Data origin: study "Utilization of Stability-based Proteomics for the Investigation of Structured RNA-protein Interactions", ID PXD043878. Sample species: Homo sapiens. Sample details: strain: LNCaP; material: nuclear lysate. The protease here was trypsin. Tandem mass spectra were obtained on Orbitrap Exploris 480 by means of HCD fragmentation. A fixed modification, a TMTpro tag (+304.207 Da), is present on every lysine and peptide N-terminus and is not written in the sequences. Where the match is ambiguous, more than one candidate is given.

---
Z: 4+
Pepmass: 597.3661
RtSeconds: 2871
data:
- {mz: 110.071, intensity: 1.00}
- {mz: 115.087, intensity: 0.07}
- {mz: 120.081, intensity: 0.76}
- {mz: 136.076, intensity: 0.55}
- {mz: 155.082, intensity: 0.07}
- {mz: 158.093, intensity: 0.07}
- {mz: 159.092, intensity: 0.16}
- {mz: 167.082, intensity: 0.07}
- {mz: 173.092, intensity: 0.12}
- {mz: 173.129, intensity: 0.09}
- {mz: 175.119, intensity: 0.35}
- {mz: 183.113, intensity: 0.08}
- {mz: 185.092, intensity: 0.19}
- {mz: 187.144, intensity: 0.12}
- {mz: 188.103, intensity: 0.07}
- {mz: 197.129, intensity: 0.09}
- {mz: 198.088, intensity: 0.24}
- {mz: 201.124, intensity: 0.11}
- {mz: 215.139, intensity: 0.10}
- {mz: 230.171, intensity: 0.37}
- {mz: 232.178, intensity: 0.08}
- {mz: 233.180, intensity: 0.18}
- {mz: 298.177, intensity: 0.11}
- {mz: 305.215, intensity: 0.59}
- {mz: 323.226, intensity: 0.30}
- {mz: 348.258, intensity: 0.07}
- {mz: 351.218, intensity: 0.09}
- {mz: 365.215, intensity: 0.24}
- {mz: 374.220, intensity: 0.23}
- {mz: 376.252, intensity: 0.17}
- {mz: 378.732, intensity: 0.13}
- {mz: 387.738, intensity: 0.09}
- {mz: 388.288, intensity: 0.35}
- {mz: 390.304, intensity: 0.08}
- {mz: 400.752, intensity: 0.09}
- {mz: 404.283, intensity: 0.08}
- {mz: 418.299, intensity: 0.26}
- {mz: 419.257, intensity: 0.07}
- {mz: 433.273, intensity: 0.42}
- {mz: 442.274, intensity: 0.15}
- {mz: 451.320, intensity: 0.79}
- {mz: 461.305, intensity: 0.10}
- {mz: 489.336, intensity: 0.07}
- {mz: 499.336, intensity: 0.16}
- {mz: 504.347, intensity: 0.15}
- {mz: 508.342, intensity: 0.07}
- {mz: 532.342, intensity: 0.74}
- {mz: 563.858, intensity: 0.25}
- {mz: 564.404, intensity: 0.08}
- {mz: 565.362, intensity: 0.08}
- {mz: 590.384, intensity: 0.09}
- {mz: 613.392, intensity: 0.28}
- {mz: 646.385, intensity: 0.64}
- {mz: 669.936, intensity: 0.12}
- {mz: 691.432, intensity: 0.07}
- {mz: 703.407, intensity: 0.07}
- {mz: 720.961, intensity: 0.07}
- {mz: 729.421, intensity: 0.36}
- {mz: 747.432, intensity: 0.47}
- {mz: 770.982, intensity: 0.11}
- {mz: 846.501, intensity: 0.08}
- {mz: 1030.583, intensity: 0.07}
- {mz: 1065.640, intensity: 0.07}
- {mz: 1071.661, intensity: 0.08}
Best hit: AGVNTVTTLVENKK [99%]
Molecular formula: C87[13C]21H187N21[15N]6O31
Calculated mass: 2385.4413 Da
Bonds covered: 11 of 13
Protein's organism: Homo sapiens
Neutral mass: 2385.435 Da
Interpreted peaks: 305.215 = cleaved tag, 348.258 = a1, 376.252 = b1, 433.273 = b2, 451.320 = y1, 499.336 = y3++, 504.347 = a3, 532.342 = b3, 563.858 = y4++, 613.392 = y5++, 646.385 = b4, 669.936 = y6++, 729.421 = b5-H2O, 747.432 = b5, 770.982 = y8++, 846.501 = b6, 1030.583 = b8-H2O